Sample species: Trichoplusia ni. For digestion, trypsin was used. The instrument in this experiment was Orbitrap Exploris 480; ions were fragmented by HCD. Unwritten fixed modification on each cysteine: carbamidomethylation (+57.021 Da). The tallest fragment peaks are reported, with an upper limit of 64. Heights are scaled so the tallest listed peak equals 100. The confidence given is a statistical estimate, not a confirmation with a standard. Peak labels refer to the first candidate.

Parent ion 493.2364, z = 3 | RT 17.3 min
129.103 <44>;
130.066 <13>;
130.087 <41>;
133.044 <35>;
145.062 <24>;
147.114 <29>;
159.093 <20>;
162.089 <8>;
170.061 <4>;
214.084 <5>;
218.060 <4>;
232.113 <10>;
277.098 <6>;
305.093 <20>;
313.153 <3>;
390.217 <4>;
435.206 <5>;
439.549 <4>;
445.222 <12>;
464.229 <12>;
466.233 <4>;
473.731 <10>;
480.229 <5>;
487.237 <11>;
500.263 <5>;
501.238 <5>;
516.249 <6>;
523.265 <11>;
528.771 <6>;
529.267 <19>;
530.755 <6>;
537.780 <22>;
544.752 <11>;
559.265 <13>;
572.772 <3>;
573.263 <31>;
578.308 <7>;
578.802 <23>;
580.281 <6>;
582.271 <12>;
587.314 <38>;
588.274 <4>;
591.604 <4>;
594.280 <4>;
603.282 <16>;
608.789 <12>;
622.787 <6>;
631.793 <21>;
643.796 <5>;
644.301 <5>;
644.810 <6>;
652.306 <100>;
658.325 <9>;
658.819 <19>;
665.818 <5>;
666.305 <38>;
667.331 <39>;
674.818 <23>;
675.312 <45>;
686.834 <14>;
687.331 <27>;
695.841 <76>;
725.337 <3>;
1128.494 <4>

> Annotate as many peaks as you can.
695.84 -> y12^2+; 129.10 -> y1-18; 130.09 -> y1-17; 667.33 -> y11^2+; 587.31 -> y10^2+; 666.31 -> b12^2+; 133.04 -> imm. C(cam); 573.26 -> b11^2+; 147.11 -> y1; 687.33 -> y12-17^2+; 145.06 -> b2; 578.80 -> y10-17^2+; 537.78 -> y9^2+; 305.09 -> b3; 159.09 -> imm. W; 658.82 -> y11-17^2+; 529.27 -> y9-17^2+; 686.83 -> y12-18^2+; 464.23 -> y12^3+; 445.22 -> y11^3+; 487.24 -> precursor-18^3+; 544.75 -> b10^2+; 658.33 -> y11-18^2+; 578.31 -> y10-18^2+; 528.77 -> y9-18^2+; 277.10 -> a3; 480.23 -> b9^2+; 500.26 -> y8-18^2+; 390.22 -> y3; 218.06 -> int(GC); 1128.49 -> b11-17

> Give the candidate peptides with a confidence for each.
SGCVGGRREEGWK, high